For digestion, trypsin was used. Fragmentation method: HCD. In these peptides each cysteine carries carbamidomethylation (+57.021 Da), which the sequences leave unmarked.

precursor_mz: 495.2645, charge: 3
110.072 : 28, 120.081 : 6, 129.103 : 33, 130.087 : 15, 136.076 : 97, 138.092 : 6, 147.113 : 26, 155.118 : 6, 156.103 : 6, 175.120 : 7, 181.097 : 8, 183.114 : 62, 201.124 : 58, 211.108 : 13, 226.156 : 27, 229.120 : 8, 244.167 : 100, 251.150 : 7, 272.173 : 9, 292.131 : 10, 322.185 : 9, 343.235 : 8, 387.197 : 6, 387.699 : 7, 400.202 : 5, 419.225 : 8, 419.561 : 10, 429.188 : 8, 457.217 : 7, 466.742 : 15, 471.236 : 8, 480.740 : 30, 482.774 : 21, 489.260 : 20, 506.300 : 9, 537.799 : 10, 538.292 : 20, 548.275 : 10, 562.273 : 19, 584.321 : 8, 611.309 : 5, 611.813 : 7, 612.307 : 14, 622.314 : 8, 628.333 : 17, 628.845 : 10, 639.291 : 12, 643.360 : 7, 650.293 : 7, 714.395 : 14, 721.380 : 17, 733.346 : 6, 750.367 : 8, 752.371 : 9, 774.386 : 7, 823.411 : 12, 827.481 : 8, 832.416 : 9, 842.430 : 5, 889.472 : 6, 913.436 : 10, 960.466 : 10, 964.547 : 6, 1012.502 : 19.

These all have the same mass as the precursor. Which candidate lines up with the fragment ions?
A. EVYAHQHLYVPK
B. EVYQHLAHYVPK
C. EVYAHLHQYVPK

It is B, EVYQHLAHYVPK.

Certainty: 99%
Peak assignments: y1 = 147.113, y2 = 244.167, y3 = 343.235, y4 = 506.300, y5 = 643.360, y5++ = 322.185, y6 = 714.395, y7 = 827.481, y8 = 964.547, y8++ = 482.774, y10++ = 628.333, y10+++ = 419.225, b2 = 229.120, y1-H2O = 129.103, y1-NH3 = 130.087, y2-H2O = 226.156, y9-NH3++ = 538.292, b2-H2O = 211.108, b5-H2O = 639.291, b6-H2O = 752.371, b7-H2O = 823.411, b8-H2O = 960.466, b8-H2O++ = 480.740, b9-H2O++ = 562.273, b10-H2O++ = 611.813, a2 = 201.124, precursor-H2O+++ = 489.260, internal-HL = 251.150, internal-YQ = 292.131, internal-HYV = 400.202, internal-YQH = 429.188, internal-AHYV = 471.236, imm. H = 110.072, imm. Y = 136.076, y10+++ iso1 = 419.561